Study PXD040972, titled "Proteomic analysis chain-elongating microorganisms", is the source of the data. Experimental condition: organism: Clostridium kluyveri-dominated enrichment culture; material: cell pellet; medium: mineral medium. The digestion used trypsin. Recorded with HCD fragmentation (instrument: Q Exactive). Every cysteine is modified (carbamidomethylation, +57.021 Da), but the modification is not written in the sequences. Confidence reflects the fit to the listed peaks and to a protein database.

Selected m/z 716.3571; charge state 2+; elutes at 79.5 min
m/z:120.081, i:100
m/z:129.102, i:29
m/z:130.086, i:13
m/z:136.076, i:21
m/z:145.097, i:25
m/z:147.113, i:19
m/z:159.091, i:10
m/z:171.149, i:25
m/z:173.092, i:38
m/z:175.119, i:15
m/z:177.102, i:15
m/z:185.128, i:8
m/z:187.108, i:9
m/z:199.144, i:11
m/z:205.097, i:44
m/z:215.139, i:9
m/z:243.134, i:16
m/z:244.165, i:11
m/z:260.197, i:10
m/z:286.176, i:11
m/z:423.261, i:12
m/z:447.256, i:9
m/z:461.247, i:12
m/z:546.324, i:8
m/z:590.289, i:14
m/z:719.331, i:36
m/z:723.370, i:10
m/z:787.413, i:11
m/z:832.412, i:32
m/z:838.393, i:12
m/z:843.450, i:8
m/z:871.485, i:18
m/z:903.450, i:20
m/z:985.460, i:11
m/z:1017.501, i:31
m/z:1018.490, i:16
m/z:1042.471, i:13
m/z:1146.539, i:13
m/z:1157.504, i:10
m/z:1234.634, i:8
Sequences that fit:
#1 TALENAIEEASQR - 99%
Formula: C58H98N18O24
Error: -0.3 ppm
Intensity explained: 33%
Bonds covered: 9 of 12
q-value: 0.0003
Measured neutral mass: 1430.700 Da
Stretches of unproven order: T1-A2, A10-Q12
Matched peaks:
145.097 a_2
173.092 b_2
175.119 y_1
286.176 b_3
461.247 y_4
590.289 y_5
719.331 y_6
832.412 y_7
903.450 y_8
1017.501 y_9
1146.539 y_10
Likely interfering peptide: VVFDTPIDVNSVK (2+), giving y_1 147.113, b_2 199.144, y_4 447.256, y_5 546.324, y_8 871.485, y_11 1234.634